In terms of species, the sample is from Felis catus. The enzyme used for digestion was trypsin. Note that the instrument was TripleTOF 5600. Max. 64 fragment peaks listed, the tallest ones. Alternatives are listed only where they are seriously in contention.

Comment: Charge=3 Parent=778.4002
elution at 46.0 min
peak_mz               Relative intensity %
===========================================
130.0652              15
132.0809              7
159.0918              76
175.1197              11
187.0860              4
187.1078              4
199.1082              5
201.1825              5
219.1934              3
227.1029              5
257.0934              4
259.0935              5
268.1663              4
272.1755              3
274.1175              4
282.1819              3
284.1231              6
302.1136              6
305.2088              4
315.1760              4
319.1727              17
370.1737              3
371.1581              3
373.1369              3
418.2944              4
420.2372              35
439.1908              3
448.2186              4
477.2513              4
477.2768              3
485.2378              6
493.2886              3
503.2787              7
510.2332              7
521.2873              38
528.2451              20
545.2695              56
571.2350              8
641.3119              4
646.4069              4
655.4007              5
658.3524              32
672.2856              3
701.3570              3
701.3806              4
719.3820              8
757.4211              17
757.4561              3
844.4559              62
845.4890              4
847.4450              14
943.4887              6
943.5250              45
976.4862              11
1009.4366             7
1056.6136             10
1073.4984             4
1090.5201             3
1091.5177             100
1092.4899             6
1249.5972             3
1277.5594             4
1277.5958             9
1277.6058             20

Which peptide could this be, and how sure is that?
[+304.2054]-DTPTQEDWLVSVLPEGSR (confidence 99%)

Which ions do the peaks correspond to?
159.09	imm. W
175.12	y1
187.11	internal-VS
199.11	internal-TP
227.10	internal-PE
274.12	internal-DW-28
284.12	internal-PEG
302.11	internal-DW
319.17	y3
371.16	internal-PEGS
373.14	internal-QED
420.24	b1
448.22	y4
493.29	a2
503.28	b2-18
521.29	b2
528.25	y5-17
545.27	y5
571.24	internal-PTQED
658.35	y6
701.38	b4-18
719.38	b4
757.42	y7
844.46	y8
847.45	b5
943.53	y9
976.49	b6
1056.61	y10
1073.50	b7-18
1091.52	b7
1249.60	a8
1277.60	b8

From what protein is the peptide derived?
X-prolyl aminopeptidase 1 (XPNPEP1, A0ABI7W044), residues 147 to 164.

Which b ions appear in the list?
b1, b2, b4, b5, b6, b7 and b8.